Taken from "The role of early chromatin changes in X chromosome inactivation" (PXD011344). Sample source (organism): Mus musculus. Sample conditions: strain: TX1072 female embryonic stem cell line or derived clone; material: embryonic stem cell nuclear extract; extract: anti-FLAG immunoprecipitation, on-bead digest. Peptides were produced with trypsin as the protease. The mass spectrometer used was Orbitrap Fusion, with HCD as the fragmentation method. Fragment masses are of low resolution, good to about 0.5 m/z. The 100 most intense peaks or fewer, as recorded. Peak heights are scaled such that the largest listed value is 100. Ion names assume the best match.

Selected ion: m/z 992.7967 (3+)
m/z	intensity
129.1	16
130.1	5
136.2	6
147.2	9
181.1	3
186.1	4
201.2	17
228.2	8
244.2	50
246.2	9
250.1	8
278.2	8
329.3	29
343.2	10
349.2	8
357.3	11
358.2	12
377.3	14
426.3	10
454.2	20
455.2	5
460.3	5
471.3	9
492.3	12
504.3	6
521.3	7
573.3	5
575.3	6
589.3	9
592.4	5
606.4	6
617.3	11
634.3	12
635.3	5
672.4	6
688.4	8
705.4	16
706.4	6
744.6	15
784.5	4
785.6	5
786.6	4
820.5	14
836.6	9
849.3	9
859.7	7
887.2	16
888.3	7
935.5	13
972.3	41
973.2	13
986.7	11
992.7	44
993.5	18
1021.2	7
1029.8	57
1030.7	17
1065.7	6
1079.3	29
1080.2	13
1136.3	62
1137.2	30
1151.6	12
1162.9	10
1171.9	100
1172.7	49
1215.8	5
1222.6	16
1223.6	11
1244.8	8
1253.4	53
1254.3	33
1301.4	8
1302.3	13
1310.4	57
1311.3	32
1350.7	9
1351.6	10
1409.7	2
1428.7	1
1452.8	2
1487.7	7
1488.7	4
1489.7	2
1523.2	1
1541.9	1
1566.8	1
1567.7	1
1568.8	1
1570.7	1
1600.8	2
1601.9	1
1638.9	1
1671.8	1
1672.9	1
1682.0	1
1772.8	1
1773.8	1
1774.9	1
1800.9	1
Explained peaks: {"147.2": "y_1", "246.2": "y_2", "377.3": "y_3", "492.3": "y_4", "820.5": "y_7", "935.5": "y_8", "1151.6": "y_10", "1222.6": "y_11", "1351.6": "y_12", "1672.9": "y_15", "1773.8": "y_16", "972.3": "y_18++", "1029.8": "y_19++", "1171.9": "y_22++", "1253.4": "y_23++", "1310.4": "y_24++", "129.1": "b_2", "244.2": "b_3", "357.3": "b_4", "471.3": "b_5", "634.3": "b_6", "1079.3": "b_21++", "228.2": "y_2-H2O", "573.3": "y_5-H2O", "1021.2": "y_19-H2O++", "1244.8": "y_23-H2O++", "454.2": "b_5-NH3", "617.3": "b_6-NH3", "329.3": "a_4", "606.4": "a_6", "688.4": "b_14++ or y_6-NH3", "705.4": "y_6 or b_7", "1136.3": "b_22++ or y_21++", "136.2": "immonium Y", "455.2": "b_5-NH3 isotope", "635.3": "b_6 isotope", "1223.6": "y_11 isotope", "1774.9": "y_16 isotope"}
Best hit: GADINYANVDGLTALHQ[Deamidated]ACIDDNVDMVK (prob. 45%) / GADINYAN[Deamidated]VDGLTALHQACIDDNVDMVK (prob. 25%) / GADIN[Deamidated]YANVDGLTALHQACIDDNVDMVK (prob. 15%)
Organism: Mus musculus
Observed mass: 2975.368 Da